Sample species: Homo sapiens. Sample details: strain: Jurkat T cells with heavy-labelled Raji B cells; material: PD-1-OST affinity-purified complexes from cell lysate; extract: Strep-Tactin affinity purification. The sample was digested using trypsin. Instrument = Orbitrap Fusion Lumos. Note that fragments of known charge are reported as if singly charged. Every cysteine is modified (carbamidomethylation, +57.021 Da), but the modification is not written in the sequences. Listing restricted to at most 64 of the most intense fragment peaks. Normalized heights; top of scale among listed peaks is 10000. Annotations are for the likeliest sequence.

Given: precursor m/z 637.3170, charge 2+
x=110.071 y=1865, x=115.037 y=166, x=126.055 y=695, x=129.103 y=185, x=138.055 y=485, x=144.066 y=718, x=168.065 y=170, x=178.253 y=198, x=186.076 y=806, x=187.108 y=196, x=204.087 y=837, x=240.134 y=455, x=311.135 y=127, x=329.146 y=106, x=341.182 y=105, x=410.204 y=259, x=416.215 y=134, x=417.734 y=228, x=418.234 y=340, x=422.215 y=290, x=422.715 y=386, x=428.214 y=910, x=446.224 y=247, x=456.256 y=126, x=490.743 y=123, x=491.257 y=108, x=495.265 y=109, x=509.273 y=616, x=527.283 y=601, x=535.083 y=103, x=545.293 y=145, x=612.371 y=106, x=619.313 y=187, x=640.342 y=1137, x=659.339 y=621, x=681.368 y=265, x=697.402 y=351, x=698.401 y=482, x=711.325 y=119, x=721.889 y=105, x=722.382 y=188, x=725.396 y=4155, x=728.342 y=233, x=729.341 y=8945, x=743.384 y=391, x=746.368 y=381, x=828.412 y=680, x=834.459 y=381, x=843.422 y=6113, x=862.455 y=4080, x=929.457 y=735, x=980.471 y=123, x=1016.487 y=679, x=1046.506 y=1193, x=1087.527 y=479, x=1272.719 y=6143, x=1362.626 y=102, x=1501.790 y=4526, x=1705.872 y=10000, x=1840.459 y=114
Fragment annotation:
416.215  y4
729.341  y7
828.412  y8
929.457  y9
1016.487  y10
1087.527  y11
187.108  b2
446.224  b5
545.293  b6
341.182  y3-H2O
711.325  y7-H2O
240.134  b3-H2O
428.214  b5-H2O
527.283  b6-H2O
Peptide candidates:
* VSASTVPTDGSSR(+10.01) 99%
Molecular formula: C44[13C]6H86N12[15N]4O22 | Share of listed intensity explained: 22% | Taxon: Homo sapiens | Stretches of unproven order: V1-S2, P7-D9, G10-R13